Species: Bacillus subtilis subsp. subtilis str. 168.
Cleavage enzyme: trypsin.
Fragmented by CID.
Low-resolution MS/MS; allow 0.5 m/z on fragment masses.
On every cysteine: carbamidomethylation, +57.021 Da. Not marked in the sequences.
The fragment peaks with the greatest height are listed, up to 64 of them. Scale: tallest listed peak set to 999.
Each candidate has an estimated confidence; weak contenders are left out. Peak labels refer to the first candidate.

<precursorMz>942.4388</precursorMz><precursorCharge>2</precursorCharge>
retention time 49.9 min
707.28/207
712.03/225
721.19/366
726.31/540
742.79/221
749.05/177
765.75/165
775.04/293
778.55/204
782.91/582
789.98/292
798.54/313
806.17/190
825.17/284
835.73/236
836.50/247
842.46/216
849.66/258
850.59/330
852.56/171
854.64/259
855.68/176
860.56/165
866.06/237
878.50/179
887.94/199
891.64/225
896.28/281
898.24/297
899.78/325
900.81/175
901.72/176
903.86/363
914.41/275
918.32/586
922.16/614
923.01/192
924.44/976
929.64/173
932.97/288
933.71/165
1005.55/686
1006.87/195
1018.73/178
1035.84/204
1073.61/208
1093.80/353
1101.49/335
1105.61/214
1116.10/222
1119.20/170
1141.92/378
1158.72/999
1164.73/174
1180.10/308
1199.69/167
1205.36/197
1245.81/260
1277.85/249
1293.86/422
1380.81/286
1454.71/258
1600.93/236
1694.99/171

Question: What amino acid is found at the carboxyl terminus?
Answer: The residue is asparagine (N).

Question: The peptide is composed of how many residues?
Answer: The peptide has 18 residues.

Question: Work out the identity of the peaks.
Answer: 726.31 = y7+, 1164.73 = y11+, 1293.86 = y12+, 1380.81 = y13+, 1600.93 = y15+, 849.66 = b8+, 1158.72 = b11+, 1245.81 = b12+, 1694.99 = b16+, 933.71 = parent-H2O++

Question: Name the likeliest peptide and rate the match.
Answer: {"GILGYSEEPLVSGDYNGN": "98%"}